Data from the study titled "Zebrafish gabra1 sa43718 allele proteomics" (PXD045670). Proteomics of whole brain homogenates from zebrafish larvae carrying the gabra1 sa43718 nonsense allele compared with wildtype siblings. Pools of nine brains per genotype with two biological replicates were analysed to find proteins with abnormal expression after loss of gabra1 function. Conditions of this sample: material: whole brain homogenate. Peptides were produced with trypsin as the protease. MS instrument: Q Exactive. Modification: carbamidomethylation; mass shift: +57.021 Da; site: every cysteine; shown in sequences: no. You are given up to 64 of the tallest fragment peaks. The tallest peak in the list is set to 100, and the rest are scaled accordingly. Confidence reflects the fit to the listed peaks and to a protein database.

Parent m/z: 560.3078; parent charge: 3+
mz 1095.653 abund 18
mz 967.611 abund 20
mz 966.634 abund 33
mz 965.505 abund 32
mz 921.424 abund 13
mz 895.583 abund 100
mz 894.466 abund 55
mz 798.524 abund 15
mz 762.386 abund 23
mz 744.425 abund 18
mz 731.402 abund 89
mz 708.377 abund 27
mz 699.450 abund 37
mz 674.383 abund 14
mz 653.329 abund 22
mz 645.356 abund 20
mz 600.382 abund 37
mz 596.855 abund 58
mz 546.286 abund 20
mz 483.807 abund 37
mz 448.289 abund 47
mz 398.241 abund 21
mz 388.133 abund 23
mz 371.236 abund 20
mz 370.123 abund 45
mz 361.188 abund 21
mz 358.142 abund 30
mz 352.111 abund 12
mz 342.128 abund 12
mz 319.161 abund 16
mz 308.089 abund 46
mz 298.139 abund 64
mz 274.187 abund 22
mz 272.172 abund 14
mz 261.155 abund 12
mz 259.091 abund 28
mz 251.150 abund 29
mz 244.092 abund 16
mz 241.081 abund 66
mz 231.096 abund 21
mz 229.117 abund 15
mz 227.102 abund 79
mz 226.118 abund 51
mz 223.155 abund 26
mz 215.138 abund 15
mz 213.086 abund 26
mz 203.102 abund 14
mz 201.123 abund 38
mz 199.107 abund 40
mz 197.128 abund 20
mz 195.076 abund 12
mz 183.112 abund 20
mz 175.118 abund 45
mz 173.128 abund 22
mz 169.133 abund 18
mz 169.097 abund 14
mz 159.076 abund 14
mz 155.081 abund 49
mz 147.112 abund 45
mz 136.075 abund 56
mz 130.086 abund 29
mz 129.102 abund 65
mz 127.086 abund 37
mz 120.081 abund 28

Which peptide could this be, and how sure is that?
EEEVPEAPVVTKPVR
How sure: 99%

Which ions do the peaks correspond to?
241.081 (b2-H2O), 298.139 (internal PEA), 596.855 (y11++), 448.289 (y8++), 370.123 (b3-H2O), 175.118 (y1), 483.807 (y9++), 600.382 (y5), 699.450 (y6), 259.091 (b2), 388.133 (b3), 274.187 (y2), 231.096 (a2), 371.236 (y3), 1095.653 (y10), 798.524 (y7)

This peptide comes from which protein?
Thymopoietin b (tmpob, Q503J3), residues 177 to 191.

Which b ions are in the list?
b2 and b3.

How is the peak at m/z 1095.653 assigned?
The m/z 1095.653 peak is y10, meaning the last 10 residues (EAPVVTKPVR), charge 1+.

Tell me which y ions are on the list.
y1, y2, y3, y5, y6, y7, y8, y9, y10 and y11.